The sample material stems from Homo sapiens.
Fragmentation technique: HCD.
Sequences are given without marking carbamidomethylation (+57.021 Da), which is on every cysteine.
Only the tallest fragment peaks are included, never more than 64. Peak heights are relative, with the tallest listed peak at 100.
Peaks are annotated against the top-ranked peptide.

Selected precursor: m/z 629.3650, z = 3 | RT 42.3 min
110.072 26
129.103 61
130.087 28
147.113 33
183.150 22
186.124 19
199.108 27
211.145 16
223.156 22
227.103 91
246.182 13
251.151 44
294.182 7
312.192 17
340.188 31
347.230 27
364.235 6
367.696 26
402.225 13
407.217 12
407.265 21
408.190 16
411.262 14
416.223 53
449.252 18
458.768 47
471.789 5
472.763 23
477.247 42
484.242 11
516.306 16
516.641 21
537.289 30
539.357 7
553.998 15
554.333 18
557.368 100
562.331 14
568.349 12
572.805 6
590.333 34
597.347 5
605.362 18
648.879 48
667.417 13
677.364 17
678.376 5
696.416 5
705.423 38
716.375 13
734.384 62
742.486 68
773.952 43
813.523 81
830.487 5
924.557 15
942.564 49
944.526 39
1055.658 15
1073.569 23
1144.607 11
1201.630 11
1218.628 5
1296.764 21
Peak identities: y1 +K (147.113), y2 +V (246.182), y3 +T (347.230), y5 +PI (557.368), y7 +GK (742.486), y8 +A (813.523), y8++ (407.265), y9 +E (942.564), y9++ (471.789), y10 +L (1055.658), y12++ +GP (605.362), y13 +S (1296.764), y13++ (648.879), y14++ +L (705.423), y15++ +H (773.952), y15+++ (516.306), y16++ +I (830.487), y16+++ (553.998), b2 +PE (227.103), b3 +I (340.188), b4 +H (477.247), b5 +L (590.333), b6 +S (677.364), b7 +G (734.384), b7++ (367.696), b8++ +P (416.223), b9 +L (944.526), b9++ (472.763), b10 +E (1073.569), b10++ (537.289), b11 +A (1144.607), b11++ (572.805), b12 +G (1201.630), y1-H2O (129.103), y1-NH3 (130.087), y5-H2O (539.357), y9-H2O (924.557), y11-NH3++ (568.349), y14-H2O++ (696.416), b7-H2O (716.375), b8-H2O++ (407.217), a2 (199.108), a3 (312.192), a4 (449.252), PL-CO internal (183.150), GK internal (186.124), PL internal (211.145), IH-CO internal (223.156), IH internal (251.151), IHL internal (364.235), PITV internal (411.262), immonium H (110.072), y15+++ iso1 (516.641), y16+++ iso1 (554.333)
Rank 1: PEIHLSGPLEAGKPITVK, probability 99%
PTMs: none | Chemical formula: C86H144N22O25 | Calculated mass: 1885.0673 Da | Explained intensity: 92% | Bond coverage: 15 of 17 | Taxon: Homo sapiens